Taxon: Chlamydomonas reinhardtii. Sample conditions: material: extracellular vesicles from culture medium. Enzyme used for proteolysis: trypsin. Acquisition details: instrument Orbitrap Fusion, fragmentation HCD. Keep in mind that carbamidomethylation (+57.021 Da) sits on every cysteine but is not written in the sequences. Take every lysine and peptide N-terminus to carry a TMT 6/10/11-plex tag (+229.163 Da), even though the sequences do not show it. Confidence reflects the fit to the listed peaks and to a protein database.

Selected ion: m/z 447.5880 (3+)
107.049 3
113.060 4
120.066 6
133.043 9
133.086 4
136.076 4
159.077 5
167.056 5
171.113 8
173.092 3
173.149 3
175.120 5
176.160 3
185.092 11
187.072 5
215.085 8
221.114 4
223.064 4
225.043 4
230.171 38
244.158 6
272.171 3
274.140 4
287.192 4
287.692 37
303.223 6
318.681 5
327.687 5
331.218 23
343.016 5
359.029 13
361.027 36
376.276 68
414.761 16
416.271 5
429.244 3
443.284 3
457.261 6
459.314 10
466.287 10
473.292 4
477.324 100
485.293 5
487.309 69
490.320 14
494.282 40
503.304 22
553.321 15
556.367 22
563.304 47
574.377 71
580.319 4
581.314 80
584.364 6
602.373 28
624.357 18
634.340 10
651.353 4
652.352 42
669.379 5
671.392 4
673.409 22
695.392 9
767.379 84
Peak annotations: y1 +K = 376.276, y2 +T = 477.324, y3 +P = 574.377, y3++ = 287.692, b1 +T = 331.218, b2 +Y = 494.282, b3 +S = 581.314, b4 +A = 652.352, b5 +D = 767.379, y2-H2O = 459.314, y3-H2O = 556.367, y4-H2O = 671.392, b3-H2O = 563.304, b4-H2O = 634.340, a1 = 303.223, a2 = 466.287, a3 = 553.321, a4 = 624.357, int(SA) = 159.077, int(AD) = 187.072, imm(Y) = 136.076, cleaved tag = 230.171
Proposed sequence: TYSADPTK
Probability correct: 99%
Elemental formula: C54[13C]8H99N11[15N]2O19
Calculated mass: 1339.7389 Da
Precursor mass error: +2.4 ppm
Explained intensity: 65%
Species: Chlamydomonas reinhardtii
Measured neutral mass: 1339.742 Da